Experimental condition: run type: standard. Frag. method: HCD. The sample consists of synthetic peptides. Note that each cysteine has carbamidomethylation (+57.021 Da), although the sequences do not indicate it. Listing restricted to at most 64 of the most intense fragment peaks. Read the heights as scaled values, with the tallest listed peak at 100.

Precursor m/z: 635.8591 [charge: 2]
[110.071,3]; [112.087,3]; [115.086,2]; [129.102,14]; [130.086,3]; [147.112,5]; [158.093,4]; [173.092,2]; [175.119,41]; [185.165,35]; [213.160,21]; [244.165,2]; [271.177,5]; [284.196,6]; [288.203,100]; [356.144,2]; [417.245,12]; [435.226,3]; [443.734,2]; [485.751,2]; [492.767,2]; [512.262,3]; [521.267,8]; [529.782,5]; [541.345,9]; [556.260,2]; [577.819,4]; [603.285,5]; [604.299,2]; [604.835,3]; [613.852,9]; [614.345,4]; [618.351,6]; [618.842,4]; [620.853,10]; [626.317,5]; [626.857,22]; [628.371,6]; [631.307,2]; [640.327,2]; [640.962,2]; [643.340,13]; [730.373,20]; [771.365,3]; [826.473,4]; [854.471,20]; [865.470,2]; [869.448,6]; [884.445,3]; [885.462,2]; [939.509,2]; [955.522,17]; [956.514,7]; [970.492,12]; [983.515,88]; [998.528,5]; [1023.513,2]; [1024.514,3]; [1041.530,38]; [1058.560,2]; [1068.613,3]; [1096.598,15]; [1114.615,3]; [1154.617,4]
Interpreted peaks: 175.12 (y1+), 288.20 (y2+), 417.25 (y3+), 643.34 (y5+), 730.37 (y6+), 1058.56 (y9+), 529.78 (y9++), 213.16 (b2+), 284.20 (b3+), 541.35 (b5+), 271.18 (b5++), 628.37 (b6+), 854.47 (b8+), 983.52 (b9+), 1096.60 (b10+), 158.09 (y1-NH3+), 626.32 (y5-NH3+), 869.45 (y7-NH3+), 435.23 (y7-NH3++), 970.49 (y8-NH3+), 485.75 (y8-NH3++), 1041.53 (y9-NH3+), 521.27 (y9-NH3++), 1154.62 (y10-NH3+), 185.17 (a2+), 826.47 (a8+), 955.52 (a9+), 626.86 (parent-H2O++), 173.09 (int(AT)), 356.14 (int(PEE)), 112.09 (imm R-NH3)
Top candidate: VIATRSPEEIR
How sure: 99%
Mods: none | Elemental formula: C54H95N17O18 | Precursor error: -0.4 ppm | Cleavages seen: 7 of 10 | Residues whose order the peaks leave open: V1-I2, T4-R5, P7-E8